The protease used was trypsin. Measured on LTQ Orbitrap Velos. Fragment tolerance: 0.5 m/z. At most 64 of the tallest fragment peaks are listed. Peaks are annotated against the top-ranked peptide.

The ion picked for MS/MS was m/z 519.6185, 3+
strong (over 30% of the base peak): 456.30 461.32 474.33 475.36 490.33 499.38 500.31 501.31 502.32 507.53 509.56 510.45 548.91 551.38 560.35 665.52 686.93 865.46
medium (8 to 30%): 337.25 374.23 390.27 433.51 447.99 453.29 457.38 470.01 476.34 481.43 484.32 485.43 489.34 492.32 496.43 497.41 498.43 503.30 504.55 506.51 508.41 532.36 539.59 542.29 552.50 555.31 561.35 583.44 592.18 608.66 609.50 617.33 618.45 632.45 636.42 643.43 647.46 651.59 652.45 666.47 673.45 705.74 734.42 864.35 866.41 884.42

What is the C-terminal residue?
Lysine, K.

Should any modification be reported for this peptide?
No, nothing to report.

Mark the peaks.
374.23 = y3, 461.32 = y4, 560.35 = y5, 673.45 = y6, 551.38 = y10^2, 636.42 = y12^2, 686.93 = y13^2, 456.30 = b5, 884.42 = b9, 499.38 = b10^2, 548.91 = b11^2, 490.33 = b10-H2O^2, 457.38 = b5 isotope, 561.35 = y5 isotope

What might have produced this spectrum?
ALTGLSPDEIVSQVK [near certain]

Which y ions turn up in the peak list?
y3, y4, y5, y6, y10, y12 and y13.

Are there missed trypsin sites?
There are none.

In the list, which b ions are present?
b5, b9, b10 and b11.

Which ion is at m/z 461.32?
m/z 461.32: y4, the last 4 residues (SQVK), charge 1+.